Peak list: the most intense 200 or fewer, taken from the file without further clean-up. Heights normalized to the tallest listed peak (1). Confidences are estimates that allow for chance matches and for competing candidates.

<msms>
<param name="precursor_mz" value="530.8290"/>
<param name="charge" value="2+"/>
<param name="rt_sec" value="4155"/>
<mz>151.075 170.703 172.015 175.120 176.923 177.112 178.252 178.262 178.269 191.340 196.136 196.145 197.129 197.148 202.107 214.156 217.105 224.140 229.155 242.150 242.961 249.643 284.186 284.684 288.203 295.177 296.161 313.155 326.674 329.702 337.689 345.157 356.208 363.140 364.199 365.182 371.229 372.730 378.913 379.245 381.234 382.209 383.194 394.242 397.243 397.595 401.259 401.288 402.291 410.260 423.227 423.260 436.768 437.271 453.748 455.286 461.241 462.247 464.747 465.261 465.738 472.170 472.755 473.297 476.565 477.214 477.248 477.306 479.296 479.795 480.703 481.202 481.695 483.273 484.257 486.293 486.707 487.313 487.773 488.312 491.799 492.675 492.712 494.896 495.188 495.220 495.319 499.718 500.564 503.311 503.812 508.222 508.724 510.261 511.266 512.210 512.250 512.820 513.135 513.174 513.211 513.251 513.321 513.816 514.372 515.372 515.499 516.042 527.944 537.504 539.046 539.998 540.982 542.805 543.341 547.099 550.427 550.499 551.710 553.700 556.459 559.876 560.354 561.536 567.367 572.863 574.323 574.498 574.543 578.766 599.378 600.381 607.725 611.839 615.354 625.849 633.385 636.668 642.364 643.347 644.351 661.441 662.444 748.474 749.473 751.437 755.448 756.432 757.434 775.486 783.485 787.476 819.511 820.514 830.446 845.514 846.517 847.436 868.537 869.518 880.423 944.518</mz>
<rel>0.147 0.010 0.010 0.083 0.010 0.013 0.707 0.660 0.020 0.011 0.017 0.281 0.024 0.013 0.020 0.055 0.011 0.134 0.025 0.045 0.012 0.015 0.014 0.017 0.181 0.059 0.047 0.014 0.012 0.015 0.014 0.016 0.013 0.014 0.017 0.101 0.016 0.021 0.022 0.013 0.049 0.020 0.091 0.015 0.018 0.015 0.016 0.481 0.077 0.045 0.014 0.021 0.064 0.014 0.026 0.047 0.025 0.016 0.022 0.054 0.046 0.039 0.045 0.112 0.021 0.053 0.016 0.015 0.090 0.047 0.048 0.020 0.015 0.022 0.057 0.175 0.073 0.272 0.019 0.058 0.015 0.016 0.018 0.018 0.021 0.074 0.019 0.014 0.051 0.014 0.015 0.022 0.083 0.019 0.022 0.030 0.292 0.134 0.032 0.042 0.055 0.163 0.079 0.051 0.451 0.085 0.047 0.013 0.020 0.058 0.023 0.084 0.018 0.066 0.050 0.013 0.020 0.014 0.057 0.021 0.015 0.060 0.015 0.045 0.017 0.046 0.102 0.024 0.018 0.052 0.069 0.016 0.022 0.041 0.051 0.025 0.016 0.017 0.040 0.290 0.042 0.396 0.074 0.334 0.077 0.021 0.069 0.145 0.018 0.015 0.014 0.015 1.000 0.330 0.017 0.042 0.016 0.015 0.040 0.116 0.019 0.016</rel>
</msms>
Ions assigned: 819.511 -> y7, 401.288 -> y3, 514.372 -> y4, 661.441 -> y5, 748.474 -> y6, 820.514 -> y7 M+1, 643.347 -> b6-NH3, 288.203 -> y2, 756.432 -> b7-NH3, 224.140 -> b2-H2O, 869.518 -> b8-NH3, 383.194 -> b4-NH3, 515.372 -> y4 M+1, 175.120 -> y1, 749.473 -> y6 M+1, 402.291 -> y3 M+1, 662.444 -> y5 M+1, 755.448 -> b7-H2O, 295.177 -> b3-H2O, 214.156 -> a2, 296.161 -> b3-NH3, 410.260 -> y7^2, 242.150 -> b2, 644.351 -> b6-NH3 M+1, 642.364 -> b6-H2O, 868.537 -> b8-H2O, 382.209 -> b4-H2O, 757.434 -> b7-NH3 M+1
Peptide call: QIASFILLR (near certain, 99%)
Mods: none; Monoisotopic mass: 1059.6441 Da; Mass error: -0.6 ppm; Intensity explained: 42%; Source protein: GTPase IMAP family member 4 (GIMAP4, Q9NUV9); Protein positions: 316-324; Species: Homo sapiens

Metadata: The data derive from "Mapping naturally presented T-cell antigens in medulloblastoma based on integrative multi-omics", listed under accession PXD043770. Organism: Homo sapiens. Tissue lysed in CHAPS buffer; HLA-I (W6/32) and HLA-II (Tü39/L243) immunoaffinity purification, TFA elution, ultrafiltration; some ZipTip C18 desalted, others direct injection; label-free DDA on Orbitrap Fusion Lumos. Conditions of this sample: material: brain tumor tissue; clinical group: medulloblastoma; extract: HLA class I immunoprecipitation (W6/32). Measurement was carried out with no protease digestion. The instrument was Orbitrap Fusion Lumos, and the fragmentation method was CID.